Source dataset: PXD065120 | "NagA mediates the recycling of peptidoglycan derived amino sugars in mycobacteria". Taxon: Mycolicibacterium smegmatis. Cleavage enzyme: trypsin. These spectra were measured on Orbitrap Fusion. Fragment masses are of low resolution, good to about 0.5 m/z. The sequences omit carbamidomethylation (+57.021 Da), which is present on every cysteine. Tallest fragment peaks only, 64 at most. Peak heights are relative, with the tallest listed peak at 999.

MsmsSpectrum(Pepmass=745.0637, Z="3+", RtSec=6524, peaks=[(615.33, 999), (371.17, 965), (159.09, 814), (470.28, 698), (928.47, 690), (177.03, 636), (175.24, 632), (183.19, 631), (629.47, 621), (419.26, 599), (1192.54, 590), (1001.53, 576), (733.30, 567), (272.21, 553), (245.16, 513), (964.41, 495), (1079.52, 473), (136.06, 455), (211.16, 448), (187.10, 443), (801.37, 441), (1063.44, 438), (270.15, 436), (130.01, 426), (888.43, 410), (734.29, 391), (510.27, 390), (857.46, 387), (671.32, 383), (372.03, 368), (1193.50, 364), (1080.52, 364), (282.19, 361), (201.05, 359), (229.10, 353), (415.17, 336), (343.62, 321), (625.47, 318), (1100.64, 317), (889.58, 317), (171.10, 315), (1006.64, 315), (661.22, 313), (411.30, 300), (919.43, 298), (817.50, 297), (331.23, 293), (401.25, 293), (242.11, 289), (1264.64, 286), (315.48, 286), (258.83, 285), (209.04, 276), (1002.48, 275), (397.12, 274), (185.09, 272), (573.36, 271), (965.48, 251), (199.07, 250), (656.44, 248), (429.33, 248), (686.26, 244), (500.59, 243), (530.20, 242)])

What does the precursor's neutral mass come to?
The value is 2232.169 Da, the product of (m/z − 1.00728) and 3.

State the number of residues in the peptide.
19 amino acid residues.

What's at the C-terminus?
Arginine, symbol R.

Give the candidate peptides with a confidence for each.
HAPLPLIDAILDYWSQQPR (very high, 99%)

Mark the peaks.
immonium Y	136.06
immonium W	159.09
y1	175.24
b2	209.04
b5++	258.83
y2	272.21
b6++	315.48
b4-H2O or y6++	401.25
b4	419.26
b8++	429.33
y4-H2O	510.27
y5	615.33
b6	629.47
y6	801.37
b8	857.46
b9	928.47
y7	964.41
y7 isotope	965.48
y8	1079.52
y8 isotope	1080.52
y9	1192.54
y9 isotope	1193.50